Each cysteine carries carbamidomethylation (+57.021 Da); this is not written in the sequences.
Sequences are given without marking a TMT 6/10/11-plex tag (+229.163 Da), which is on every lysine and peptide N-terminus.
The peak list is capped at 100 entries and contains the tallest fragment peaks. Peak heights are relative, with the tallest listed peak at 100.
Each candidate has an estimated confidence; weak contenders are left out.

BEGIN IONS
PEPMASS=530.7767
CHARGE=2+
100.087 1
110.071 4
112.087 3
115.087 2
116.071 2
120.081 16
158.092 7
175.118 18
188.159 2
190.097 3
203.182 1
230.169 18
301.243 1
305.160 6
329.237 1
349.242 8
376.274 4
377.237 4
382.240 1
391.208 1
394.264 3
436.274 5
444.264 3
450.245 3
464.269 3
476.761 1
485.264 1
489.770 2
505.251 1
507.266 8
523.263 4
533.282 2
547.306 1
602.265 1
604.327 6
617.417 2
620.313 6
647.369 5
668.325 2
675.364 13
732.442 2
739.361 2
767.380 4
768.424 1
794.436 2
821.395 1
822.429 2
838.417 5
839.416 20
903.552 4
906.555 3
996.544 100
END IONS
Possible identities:
* FSM[+15.9949]GAFR (99%)
Mods: oxidation on M3; Molecular formula: C45[13C]4H74N11[15N]O12S; Precursor mass error: +1.3 ppm; Explained intensity: 39%; Bond coverage: 6 of 6; Source protein: ZP domain-containing protein (NEMVEDRAFT_v1g245496, A7SIJ9); Position in protein: 256-262; Organism: Nematostella vectensis
Explained peaks: {"y1": 175.12, "y4": 450.25, "b1": 377.24, "b2": 464.27, "b4": 668.33, "b5": 739.36, "y1-NH3": 158.09, "y2-NH3": 305.16, "y5-CH4SO": 533.28, "y6-CH4SO": 620.31, "b3-CH4SO": 547.31, "b4-CH4SO": 604.33, "b5-CH4SO": 675.36, "b6-CH4SO": 822.43, "a1": 349.24, "a2": 436.27, "immonium R-NH3": 112.09, "immonium F": 120.08, "cleaved tag": 230.17}

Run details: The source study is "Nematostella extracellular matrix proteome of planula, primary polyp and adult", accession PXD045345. The material is from Nematostella vectensis. Recorded for this sample: material: decellularized mesoglea (extracellular matrix). The peptides result from digestion with trypsin. The peptides were measured on Q Exactive.